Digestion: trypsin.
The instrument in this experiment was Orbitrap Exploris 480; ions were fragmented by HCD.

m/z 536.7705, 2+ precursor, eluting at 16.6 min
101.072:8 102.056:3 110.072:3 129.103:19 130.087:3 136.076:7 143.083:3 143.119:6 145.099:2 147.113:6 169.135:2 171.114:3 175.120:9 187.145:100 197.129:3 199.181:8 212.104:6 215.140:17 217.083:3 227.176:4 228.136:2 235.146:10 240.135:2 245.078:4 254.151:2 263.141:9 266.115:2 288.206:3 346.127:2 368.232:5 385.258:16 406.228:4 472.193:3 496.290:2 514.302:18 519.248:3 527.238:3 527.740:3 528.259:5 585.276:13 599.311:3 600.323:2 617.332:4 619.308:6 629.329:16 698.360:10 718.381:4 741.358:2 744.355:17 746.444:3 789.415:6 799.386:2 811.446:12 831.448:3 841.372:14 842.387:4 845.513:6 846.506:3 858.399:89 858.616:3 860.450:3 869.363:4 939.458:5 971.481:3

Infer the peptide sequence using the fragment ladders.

Precursor neutral mass is 1071.526 Da (m/z 536.7705, charge state 2+).

The y ions, taken from the C-terminus, build up from water plus a proton (19.018):
y1 175.120: +156.102 = R
y2 288.206: +113.086 = L/I
y3 385.258: +97.052 = P
y4 514.302: +129.044 = E
y5 629.329: +115.027 = D
y6 744.355: +115.026 = D
y7 858.399: +114.044 = N
y8 971.481: +113.082 = L/I
Interval from the last y ion to the full peptide (MH+): 101.05 = T

Matched to TLNDDEPLR, 1071.520 Da calc. The steps do not tell L from I, so the letters chosen there are not shown by the ladders.

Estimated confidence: secure, 99%
Fragment ions: a2 at 187.145, y7 at 858.399, y4 at 514.302, b2 at 215.140, y6 at 744.355, y5 at 629.329, y3 at 385.258, y7-NH3 at 841.372, y1 at 175.120, y3-NH3 at 368.232, parent-NH3^2 at 528.259, internal DE at 245.078, b2-H2O at 197.129, immonium E at 102.056, internal DE-CO at 217.083, y8 at 971.481, y2 at 288.206, y4-H2O at 496.290, internal LN at 228.136